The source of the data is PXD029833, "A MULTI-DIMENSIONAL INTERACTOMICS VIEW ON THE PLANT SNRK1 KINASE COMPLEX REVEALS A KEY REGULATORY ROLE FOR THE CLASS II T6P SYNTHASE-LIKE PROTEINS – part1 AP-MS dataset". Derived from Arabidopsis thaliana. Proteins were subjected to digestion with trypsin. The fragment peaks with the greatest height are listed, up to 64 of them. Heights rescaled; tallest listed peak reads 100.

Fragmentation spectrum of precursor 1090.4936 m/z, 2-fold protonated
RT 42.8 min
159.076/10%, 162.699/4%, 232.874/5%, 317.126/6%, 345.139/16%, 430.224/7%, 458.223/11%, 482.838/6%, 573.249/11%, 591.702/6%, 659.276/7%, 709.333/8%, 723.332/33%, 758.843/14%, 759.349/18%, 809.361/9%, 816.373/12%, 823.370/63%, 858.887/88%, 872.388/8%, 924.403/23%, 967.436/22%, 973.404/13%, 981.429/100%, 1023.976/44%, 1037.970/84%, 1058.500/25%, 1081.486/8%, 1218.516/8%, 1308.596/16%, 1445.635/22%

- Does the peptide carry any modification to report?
  No modifications to list.

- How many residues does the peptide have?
  Residues: 20.

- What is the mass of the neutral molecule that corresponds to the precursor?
  Take the m/z, subtract 1.00728, multiply what remains by 2, and you get 2178.973 Da.

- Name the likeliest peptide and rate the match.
  SAADLDKDLESYHAEAMNIS
Confidence: very high
Also possible: none close

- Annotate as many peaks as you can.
  159.076 is b2, 317.126 is int(AMN), 345.139 is b4, 458.223 is b5, 573.249 is b6, 723.332 is b13++, 758.843 is b14++, 759.349 is b14++ 13C, 816.373 is b8, 823.370 is b15++, 858.887 is b16++, 872.388 is y8, 924.403 is b17++, 967.436 is y17-NH3++, 981.429 is b18++, 1037.970 is b19++, 1058.500 is b10, 1081.486 is precursor-H2O++, 1308.596 is b12, 1445.635 is b13

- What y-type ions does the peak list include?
  y8.